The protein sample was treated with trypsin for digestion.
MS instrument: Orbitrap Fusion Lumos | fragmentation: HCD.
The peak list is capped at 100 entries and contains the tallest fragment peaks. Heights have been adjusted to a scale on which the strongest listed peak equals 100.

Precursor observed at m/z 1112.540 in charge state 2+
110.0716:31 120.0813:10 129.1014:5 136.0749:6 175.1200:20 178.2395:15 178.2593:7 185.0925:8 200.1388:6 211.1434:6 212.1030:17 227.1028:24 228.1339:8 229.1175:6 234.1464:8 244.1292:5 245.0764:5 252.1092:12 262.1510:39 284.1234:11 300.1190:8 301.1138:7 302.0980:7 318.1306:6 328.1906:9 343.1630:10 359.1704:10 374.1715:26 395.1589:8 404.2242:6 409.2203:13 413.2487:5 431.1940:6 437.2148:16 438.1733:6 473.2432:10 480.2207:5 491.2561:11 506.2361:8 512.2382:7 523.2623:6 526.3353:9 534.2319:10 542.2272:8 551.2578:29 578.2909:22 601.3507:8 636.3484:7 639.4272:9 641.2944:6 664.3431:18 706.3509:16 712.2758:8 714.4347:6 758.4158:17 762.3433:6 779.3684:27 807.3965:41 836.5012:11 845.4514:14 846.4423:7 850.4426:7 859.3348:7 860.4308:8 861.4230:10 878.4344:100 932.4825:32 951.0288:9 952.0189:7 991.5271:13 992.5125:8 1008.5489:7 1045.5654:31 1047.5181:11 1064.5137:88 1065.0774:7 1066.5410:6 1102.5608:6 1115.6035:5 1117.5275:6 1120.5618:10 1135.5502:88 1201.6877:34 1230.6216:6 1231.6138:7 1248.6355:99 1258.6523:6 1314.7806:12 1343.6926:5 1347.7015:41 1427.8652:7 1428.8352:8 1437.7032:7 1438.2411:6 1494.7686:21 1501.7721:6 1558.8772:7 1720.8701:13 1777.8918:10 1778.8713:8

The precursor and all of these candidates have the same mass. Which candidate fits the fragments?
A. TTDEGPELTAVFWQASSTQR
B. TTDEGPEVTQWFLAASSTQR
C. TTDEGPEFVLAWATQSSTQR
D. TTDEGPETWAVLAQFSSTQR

C. b and y ion matches: 8 for A, 8 for B, 15 for C and 8 for D.

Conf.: 0.90
Peaks accounted for: 175.1200 (y1), 404.2242 (y3), 491.2561 (y4), 578.2909 (y5), 706.3509 (y6), 807.3965 (y7), 878.4344 (y8), 1064.5137 (y9), 1135.5502 (y10), 1248.6355 (y11), 1347.7015 (y12), 1494.7686 (y13), 1720.8701 (y15), 1777.8918 (y16), 318.1306 (b3), 473.2432 (y4-H2O), 860.4308 (y8-H2O), 1230.6216 (y11-H2O), 1231.6138 (y11-NH3), 185.0925 (b2-H2O), 300.1190 (b3-H2O), 712.2758 (b7-H2O), 227.1028 (PE internal), 245.0764 (DE internal), 284.1234 (EGP internal), 302.0980 (DEG internal), 359.1704 (WAT internal), 374.1715 (PEF internal), 431.1940 (GPEF internal), 120.0813 (immonium F)